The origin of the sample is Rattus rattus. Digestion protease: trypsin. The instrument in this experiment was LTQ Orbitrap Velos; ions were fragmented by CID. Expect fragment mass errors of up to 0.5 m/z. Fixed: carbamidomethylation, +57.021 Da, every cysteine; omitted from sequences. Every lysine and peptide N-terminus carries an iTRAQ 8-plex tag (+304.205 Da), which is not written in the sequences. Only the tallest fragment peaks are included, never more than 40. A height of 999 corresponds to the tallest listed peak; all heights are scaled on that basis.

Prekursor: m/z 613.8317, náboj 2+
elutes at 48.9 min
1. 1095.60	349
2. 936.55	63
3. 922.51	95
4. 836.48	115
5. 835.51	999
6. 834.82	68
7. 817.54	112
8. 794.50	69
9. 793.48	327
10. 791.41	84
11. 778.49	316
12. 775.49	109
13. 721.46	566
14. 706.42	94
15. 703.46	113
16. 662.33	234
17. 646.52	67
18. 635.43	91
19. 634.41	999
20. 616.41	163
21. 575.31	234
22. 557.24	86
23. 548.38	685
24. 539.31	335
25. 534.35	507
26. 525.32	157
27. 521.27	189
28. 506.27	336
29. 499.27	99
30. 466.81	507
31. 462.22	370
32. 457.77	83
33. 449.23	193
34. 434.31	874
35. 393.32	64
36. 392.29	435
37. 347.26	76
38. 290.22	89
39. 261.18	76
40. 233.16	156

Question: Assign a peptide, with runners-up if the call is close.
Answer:
- ESLSGGPYL, probability 99%

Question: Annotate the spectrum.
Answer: 392.29 = y3, 449.23 = y4, 506.27 = y5, 706.42 = y7, 793.48 = y8, 434.31 = b1, 521.27 = b2, 634.41 = b3, 721.46 = b4, 778.49 = b5, 835.51 = b6, 1095.60 = b8, 575.31 = y6-18, 775.49 = y8-18, 616.41 = b3-18, 703.46 = b4-18, 817.54 = b6-18, 393.32 = y3 M+1, 635.43 = b3 M+1, 794.50 = y8 M+1, 836.48 = b6 M+1

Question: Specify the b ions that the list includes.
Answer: b1, b2, b3, b4, b5, b6 and b8.

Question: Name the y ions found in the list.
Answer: y3, y4, y5, y7 and y8.

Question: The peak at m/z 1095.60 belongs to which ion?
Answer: You are looking at b8 at m/z 1095.60, which corresponds to the first 8 residues (ESLSGGPY), charge 1+.

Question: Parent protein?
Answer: N(alpha)-acetyltransferase 38, NatC auxiliary subunit (Naa38, A0ABK0LJ99, Rattus norvegicus), residues 118 to 126; it is shared, with other genes numbering 2.